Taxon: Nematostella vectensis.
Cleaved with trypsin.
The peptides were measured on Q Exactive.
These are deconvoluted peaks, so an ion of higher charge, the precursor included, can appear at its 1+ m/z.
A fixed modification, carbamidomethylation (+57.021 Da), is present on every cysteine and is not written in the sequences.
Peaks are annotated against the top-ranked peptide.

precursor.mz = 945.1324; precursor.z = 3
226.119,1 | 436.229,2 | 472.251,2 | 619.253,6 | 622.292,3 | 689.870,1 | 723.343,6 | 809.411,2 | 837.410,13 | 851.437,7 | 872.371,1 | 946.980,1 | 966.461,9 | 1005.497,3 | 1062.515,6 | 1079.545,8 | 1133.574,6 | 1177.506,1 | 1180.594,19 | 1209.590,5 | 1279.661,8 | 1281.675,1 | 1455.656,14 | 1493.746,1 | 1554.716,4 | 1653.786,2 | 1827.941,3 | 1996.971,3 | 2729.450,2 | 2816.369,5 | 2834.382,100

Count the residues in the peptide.
25 residues long.

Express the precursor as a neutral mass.
Result 2832.375 Da; calc: (m/z − 1.00728) × 3.

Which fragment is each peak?
226.119	int(PAG)
436.229	y3+
472.251	b4+
619.253	int(PAGFMD)
622.292	y5+
689.870	y12++
723.343	y6+
809.411	a7+
837.410	b7+
851.437	y7+
966.461	y8+
1005.497	b9+
1062.515	b10+
1079.545	y9+
1180.594	y10+
1209.590	b11+
1279.661	y11+
1455.656	b13+
1493.746	y13+
1554.716	b14+
1653.786	b15+
1996.971	y18+

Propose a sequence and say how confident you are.
VRTDTTYPAGFMDVVTIDKTGENFR (99%)